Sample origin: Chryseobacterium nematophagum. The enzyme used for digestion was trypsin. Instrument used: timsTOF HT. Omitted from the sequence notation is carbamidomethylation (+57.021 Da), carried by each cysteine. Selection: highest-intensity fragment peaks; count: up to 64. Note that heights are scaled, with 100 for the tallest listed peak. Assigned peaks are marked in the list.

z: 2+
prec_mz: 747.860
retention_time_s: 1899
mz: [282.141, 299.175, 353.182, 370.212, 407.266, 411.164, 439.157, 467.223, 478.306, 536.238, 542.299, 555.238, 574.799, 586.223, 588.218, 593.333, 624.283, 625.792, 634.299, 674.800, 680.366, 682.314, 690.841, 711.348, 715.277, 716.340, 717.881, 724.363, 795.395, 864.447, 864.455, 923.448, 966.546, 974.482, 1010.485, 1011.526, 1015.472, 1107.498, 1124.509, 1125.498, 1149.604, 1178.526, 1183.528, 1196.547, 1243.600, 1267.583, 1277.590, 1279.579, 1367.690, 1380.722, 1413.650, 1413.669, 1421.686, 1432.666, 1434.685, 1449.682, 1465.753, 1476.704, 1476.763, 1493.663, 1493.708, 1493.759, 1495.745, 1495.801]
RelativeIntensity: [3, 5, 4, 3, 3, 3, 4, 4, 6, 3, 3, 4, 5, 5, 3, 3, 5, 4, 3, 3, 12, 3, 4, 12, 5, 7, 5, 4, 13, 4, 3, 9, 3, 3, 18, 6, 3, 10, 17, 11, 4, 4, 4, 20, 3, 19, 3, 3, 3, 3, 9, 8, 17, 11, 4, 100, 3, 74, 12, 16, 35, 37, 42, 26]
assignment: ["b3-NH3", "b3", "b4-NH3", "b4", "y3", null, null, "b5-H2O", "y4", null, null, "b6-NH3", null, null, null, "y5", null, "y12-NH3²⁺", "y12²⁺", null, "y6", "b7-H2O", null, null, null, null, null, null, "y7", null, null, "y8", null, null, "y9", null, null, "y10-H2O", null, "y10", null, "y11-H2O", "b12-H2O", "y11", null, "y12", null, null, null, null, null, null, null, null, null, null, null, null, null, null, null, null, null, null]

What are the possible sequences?
QVAAN(deam)SQDSDALFK
Assignment confidence: secure

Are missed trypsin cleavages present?
Missed sites: 0.

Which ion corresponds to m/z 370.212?
That's b4 at m/z 370.212, in other words the first 4 residues (QVAA), charge 1+.